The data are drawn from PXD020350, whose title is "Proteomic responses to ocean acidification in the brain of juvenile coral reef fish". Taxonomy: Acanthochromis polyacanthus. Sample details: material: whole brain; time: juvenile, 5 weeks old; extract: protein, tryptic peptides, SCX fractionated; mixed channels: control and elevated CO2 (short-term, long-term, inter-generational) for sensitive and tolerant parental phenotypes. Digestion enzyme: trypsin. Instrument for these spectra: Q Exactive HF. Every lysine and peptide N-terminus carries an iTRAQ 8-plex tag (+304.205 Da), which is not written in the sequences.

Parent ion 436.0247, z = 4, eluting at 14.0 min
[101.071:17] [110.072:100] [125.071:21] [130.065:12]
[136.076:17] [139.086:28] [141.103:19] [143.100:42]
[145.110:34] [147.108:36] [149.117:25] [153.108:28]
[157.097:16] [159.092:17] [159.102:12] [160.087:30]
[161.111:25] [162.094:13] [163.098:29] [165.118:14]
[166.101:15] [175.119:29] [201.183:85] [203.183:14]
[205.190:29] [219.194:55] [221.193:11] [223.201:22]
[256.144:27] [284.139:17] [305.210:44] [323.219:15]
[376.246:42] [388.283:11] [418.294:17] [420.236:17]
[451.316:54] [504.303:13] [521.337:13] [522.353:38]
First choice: AQKPWAK (fairly confident)
PTMs: only the fixed ones
Chemical formula: C60[13C]21H133N20[15N]3O18
Intensity explained: 16%
Backbone bonds with an ion: 4 of 6
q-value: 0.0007
Measured neutral mass: 1740.070 Da
Order not fixed by the main ion series: K3-W5
Annotation:
101.07,imm Q
159.09,imm W
376.25,b1
451.32,y1
504.30,b2
522.35,y2